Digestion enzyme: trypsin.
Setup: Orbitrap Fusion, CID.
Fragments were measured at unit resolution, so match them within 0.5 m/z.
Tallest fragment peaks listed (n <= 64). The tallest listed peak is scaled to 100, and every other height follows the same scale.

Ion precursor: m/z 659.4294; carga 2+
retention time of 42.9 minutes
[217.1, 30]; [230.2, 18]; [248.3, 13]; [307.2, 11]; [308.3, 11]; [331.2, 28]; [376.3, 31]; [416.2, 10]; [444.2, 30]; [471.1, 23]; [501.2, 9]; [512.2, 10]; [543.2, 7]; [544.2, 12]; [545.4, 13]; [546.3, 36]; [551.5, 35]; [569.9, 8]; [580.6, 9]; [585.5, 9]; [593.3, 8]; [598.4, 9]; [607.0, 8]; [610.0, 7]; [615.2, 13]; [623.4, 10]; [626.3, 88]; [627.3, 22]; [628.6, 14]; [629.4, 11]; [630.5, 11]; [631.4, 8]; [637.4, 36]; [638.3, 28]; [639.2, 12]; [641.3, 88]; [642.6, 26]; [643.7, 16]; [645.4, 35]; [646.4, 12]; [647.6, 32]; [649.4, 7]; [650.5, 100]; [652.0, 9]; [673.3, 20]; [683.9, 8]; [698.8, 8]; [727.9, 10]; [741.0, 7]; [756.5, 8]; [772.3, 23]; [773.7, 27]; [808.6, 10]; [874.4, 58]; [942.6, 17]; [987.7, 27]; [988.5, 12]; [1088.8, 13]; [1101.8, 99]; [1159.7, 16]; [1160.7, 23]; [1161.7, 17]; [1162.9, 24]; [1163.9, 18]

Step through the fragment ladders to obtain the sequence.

Neutral mass 1316.844 Da (precursor m/z 659.4294, 2+).

The y series goes from the C-terminus, and its starting value is water plus a proton (19.018):
y1 376.3: +357.3 = K(+229.16)
y? 546.3: +170.0 = maybe A + V, or G + L/I; order not shown
y? 645.4: +99.1 = V
y? 773.7: +128.3 = Q
y? 874.4: +100.7 = T
y? 987.7: +113.3 = L/I
From the end of the y ladder to the whole peptide (MH+): 330.2 = T with the terminal +229.16

b series | from N-terminus | start H+ (1.007):
b1 331.2: +330.2 = T with the terminal +229.16
b2 444.2: +113.0 = L/I
b3 545.4: +101.2 = T
b4 673.3: +127.9 = Q
b5 772.3: +99.0 = V
b? 942.6: +170.3 = maybe A + V, or G + L/I; order not shown
From the last b ion to the whole peptide (MH+ - H2O): 357.2 = K(+229.16)

Combined: (tmt)-TLTQV[gap 170.3]K(tmt). These steps give only the mass of each gap. Any L could be I.

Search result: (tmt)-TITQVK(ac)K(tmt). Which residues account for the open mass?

The gap of 170.3 is K(ac), calculated 170.106.
Peptide mass: 1316.843 Da (calculated).

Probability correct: 0.99
Identified fragments:
* 376.3 = y1 +K(tmt)
* 546.3 = y2 +K(ac)
* 645.4 = y3 +V
* 773.7 = y4 +Q
* 874.4 = y5 +T
* 987.7 = y6 +I
* 331.2 = b1 +(tmt)-T
* 444.2 = b2 +I
* 545.4 = b3 +T
* 673.3 = b4 +Q
* 772.3 = b5 +V
* 942.6 = b6 +K(ac)
* 756.5 = y4-NH3
* 416.2 = a2
* 650.5 = p-H2O²⁺
* 646.4 = y3 13C
* 988.5 = y6 13C